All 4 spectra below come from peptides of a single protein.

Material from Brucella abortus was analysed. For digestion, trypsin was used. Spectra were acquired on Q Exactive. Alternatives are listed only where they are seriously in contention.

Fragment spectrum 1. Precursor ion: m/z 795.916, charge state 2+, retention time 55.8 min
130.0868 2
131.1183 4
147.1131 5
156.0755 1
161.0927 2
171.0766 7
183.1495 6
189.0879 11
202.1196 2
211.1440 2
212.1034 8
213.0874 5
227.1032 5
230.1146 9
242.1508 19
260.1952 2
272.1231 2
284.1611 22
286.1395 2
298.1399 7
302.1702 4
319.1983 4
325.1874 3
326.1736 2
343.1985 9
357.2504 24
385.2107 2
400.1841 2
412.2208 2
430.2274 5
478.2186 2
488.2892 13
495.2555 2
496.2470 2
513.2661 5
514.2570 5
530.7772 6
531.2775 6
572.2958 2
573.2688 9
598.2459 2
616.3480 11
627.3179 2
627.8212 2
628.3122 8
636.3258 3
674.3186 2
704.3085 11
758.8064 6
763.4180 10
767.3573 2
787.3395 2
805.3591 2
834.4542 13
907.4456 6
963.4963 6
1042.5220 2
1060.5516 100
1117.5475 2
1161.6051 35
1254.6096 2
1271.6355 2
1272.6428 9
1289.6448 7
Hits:
- STLQTPEAFGAMPIK - 0.99
Annotation:
130.0868 2 y1-NH3
131.1183 4 n/a
147.1131 5 y1
156.0755 1 n/a
161.0927 2 a2
171.0766 7 b2-H2O
183.1495 6 internal PI-CO
189.0879 11 b2
202.1196 2 internal QT-CO
211.1440 2 internal PI
212.1034 8 internal QT-H2O
213.0874 5 n/a
227.1032 5 internal PE
230.1146 9 internal QT
242.1508 19 internal LQ
260.1952 2 y2
272.1231 2 n/a
284.1611 22 b3-H2O
286.1395 2 n/a
298.1399 7 internal PEA
302.1702 4 b3
319.1983 4 n/a
325.1874 3 internal TLQ-H2O
326.1736 2 n/a
343.1985 9 internal TLQ
357.2504 24 y3
385.2107 2 n/a
400.1841 2 n/a
412.2208 2 b4-H2O
430.2274 5 b4
478.2186 2 n/a
488.2892 13 y4
495.2555 2 n/a
496.2470 2 n/a
513.2661 5 b5-H2O
514.2570 5 b5-NH3
530.7772 6 y10++
531.2775 6 b5
572.2958 2 y11-H2O++
573.2688 9 internal PEAFGA
598.2459 2 n/a
616.3480 11 y6
627.3179 2 n/a
627.8212 2 n/a
628.3122 8 n/a
636.3258 3 y12-H2O++
674.3186 2 n/a
704.3085 11 n/a
758.8064 6 n/a
763.4180 10 y7
767.3573 2 n/a
787.3395 2 n/a
805.3591 2 n/a
834.4542 13 y8
907.4456 6 n/a
963.4963 6 y9
1042.5220 2 n/a
1060.5516 100 y10
1117.5475 2 n/a
1161.6051 35 y11
1254.6096 2 n/a
1271.6355 2 y12-H2O
1272.6428 9 y12-NH3
1289.6448 7 y12

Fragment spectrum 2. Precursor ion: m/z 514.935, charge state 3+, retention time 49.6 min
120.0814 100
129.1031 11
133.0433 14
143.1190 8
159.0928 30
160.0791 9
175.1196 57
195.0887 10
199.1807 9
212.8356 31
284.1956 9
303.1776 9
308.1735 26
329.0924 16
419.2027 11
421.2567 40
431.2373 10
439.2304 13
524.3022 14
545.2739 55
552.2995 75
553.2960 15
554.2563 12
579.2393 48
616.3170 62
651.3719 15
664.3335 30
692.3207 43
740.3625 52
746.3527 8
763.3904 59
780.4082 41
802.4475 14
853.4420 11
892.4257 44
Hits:
- HGILMVEFANQQR - 0.99
Annotation:
120.0814 100 Imm-F
129.1031 11 n/a
133.0433 14 n/a
143.1190 8 n/a
159.0928 30 n/a
160.0791 9 n/a
175.1196 57 y1
195.0887 10 b2
199.1807 9 n/a
212.8356 31 n/a
284.1956 9 internal GIL
303.1776 9 y2
308.1735 26 b3
329.0924 16 n/a
419.2027 11 n/a
421.2567 40 b4
431.2373 10 y3
439.2304 13 n/a
524.3022 14 a5
545.2739 55 y4
552.2995 75 b5
553.2960 15 n/a
554.2563 12 n/a
579.2393 48 n/a
616.3170 62 y5
651.3719 15 b6
664.3335 30 n/a
692.3207 43 n/a
740.3625 52 n/a
746.3527 8 y6-NH3
763.3904 59 y6
780.4082 41 b7
802.4475 14 n/a
853.4420 11 n/a
892.4257 44 y7

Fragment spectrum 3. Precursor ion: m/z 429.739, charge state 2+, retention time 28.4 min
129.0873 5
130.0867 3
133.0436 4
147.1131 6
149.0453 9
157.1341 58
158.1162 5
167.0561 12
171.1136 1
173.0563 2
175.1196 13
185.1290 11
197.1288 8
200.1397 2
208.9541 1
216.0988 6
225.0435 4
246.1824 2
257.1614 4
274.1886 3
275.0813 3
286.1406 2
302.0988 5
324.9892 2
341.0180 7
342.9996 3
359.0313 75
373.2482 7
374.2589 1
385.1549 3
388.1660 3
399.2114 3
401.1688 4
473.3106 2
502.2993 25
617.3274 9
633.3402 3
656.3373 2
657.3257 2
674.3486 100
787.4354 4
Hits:
- ALGDEVVR - 0.99
Annotation:
129.0873 5 n/a
130.0867 3 n/a
133.0436 4 n/a
147.1131 6 n/a
149.0453 9 n/a
157.1341 58 a2
158.1162 5 n/a
167.0561 12 n/a
171.1136 1 internal LG
173.0563 2 internal GD
175.1196 13 y1
185.1290 11 b2
197.1288 8 n/a
200.1397 2 n/a
208.9541 1 n/a
216.0988 6 n/a
225.0435 4 n/a
246.1824 2 n/a
257.1614 4 y2-NH3
274.1886 3 y2
275.0813 3 n/a
286.1406 2 internal LGD
302.0988 5 internal GDE
324.9892 2 n/a
341.0180 7 n/a
342.9996 3 n/a
359.0313 75 n/a
373.2482 7 n/a
374.2589 1 n/a
385.1549 3 n/a
388.1660 3 n/a
399.2114 3 n/a
401.1688 4 internal GDEV
473.3106 2 n/a
502.2993 25 y4
617.3274 9 y5
633.3402 3 n/a
656.3373 2 y6-H2O
657.3257 2 y6-NH3
674.3486 100 y6
787.4354 4 y7

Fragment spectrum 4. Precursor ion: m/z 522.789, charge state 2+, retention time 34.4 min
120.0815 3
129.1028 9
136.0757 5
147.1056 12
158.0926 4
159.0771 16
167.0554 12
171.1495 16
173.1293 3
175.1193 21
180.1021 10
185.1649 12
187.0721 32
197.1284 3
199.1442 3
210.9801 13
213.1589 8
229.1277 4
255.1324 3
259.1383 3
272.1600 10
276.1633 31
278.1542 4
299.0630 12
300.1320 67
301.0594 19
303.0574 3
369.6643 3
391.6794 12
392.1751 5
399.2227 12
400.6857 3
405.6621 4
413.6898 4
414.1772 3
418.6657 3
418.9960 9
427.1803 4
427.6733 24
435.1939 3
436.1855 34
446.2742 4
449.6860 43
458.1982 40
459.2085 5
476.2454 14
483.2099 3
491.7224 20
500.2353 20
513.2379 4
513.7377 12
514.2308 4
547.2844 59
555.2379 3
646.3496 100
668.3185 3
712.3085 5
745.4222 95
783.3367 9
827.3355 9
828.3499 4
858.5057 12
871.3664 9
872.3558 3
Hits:
- DAIVVAAETR - 0.99
Annotation:
120.0815 3 n/a
129.1028 9 n/a
136.0757 5 n/a
147.1056 12 n/a
158.0926 4 y1-NH3
159.0771 16 a2
167.0554 12 n/a
171.1495 16 internal VV-CO
173.1293 3 n/a
175.1193 21 y1
180.1021 10 n/a
185.1649 12 internal IV-CO
187.0721 32 b2
197.1284 3 n/a
199.1442 3 internal VV
210.9801 13 n/a
213.1589 8 internal IV
229.1277 4 n/a
255.1324 3 n/a
259.1383 3 y2-NH3
272.1600 10 a3
276.1633 31 y2
278.1542 4 n/a
299.0630 12 n/a
300.1320 67 n/a
301.0594 19 n/a
303.0574 3 n/a
369.6643 3 n/a
391.6794 12 n/a
392.1751 5 n/a
399.2227 12 b4
400.6857 3 n/a
405.6621 4 n/a
413.6898 4 n/a
414.1772 3 n/a
418.6657 3 n/a
418.9960 9 n/a
427.1803 4 n/a
427.6733 24 n/a
435.1939 3 n/a
436.1855 34 n/a
446.2742 4 n/a
449.6860 43 n/a
458.1982 40 n/a
459.2085 5 n/a
476.2454 14 y4
483.2099 3 n/a
491.7224 20 n/a
500.2353 20 n/a
513.2379 4 n/a
513.7377 12 n/a
514.2308 4 n/a
547.2844 59 y5
555.2379 3 n/a
646.3496 100 y6
668.3185 3 n/a
712.3085 5 n/a
745.4222 95 y7
783.3367 9 n/a
827.3355 9 n/a
828.3499 4 n/a
858.5057 12 y8
871.3664 9 n/a
872.3558 3 n/a

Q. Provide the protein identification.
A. AcrB/AcrD/AcrF multidrug efflux protein (BruAb1_1094, Q57D49).

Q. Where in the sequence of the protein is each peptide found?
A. STLQTPEAFGAMPIK (232-246), ALGDEVVR (247-254), HGILMVEFANQQR (916-928), DAIVVAAETR (937-946).

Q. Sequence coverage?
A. 46 of 1029 residues covered (4%).